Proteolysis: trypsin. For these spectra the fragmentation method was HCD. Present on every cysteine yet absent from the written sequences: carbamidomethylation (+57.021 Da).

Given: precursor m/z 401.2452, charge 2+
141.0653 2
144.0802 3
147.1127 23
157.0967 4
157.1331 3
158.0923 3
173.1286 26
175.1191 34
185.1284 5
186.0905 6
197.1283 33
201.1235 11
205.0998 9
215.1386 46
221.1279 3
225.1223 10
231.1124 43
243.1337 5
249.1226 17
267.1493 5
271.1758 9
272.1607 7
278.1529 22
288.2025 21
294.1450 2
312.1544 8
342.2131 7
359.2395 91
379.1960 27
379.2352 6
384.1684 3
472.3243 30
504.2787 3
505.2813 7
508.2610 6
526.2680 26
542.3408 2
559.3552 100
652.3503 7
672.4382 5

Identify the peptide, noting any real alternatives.
- ELSLALR 0.99

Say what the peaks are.
157.1331 is internal-LA-CO, 158.0923 is y1-NH3, 173.1286 is internal-LS-CO, 175.1191 is y1, 185.1284 is internal-LA, 201.1235 is internal-LS, 215.1386 is a2, 225.1223 is b2-H2O, 243.1337 is b2, 271.1758 is y2-NH3, 272.1607 is internal-SLA, 288.2025 is y2, 312.1544 is b3-H2O, 342.2131 is y3-NH3, 359.2395 is y3, 472.3243 is y4, 559.3552 is y5, 672.4382 is y6

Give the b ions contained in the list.
b2.